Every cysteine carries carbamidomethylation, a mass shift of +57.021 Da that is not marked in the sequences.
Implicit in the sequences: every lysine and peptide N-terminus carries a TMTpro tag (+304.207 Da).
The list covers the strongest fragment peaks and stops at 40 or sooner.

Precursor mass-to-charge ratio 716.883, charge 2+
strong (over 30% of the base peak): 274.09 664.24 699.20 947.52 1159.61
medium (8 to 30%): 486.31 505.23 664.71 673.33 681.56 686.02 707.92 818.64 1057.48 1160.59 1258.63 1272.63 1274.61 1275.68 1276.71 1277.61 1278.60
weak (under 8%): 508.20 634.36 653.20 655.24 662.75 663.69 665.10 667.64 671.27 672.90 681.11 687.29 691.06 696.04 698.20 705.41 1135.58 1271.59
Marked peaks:
y2 274.09
y4 486.31
b2 505.23
b4-H2O 687.29
b4 705.41
precursor-H2O++ 707.92
b5 818.64
b6 947.52
y9 1057.48
b8 1159.61
b8 M+1 1160.59
b9 1258.63
Leading candidate: AEAEIEPDVR [99%]
Mods: only the fixed ones
Elemental formula: C55[13C]7H102N14[15N]2O22
Calculated mass: 1431.7530 Da
Share of listed intensity explained: 52%
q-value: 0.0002
From protein: Putative epoxide hydrolase (KY5_0927c, A0A291Q382)
Organism: Streptomyces formicae
Measured neutral mass: 1431.751 Da

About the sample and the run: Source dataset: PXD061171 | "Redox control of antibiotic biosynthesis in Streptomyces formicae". The sample was obtained from Streptomyces formicae. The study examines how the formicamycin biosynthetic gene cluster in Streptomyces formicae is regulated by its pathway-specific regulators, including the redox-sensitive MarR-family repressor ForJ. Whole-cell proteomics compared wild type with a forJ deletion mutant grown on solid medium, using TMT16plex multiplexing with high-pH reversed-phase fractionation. Conditions of this sample: material: whole-cell biomass; medium: SFM agar; time: 5 days growth. The proteins had been digested by trypsin. Acquired on Orbitrap Eclipse with CID. Fragment tolerance: 0.5 m/z.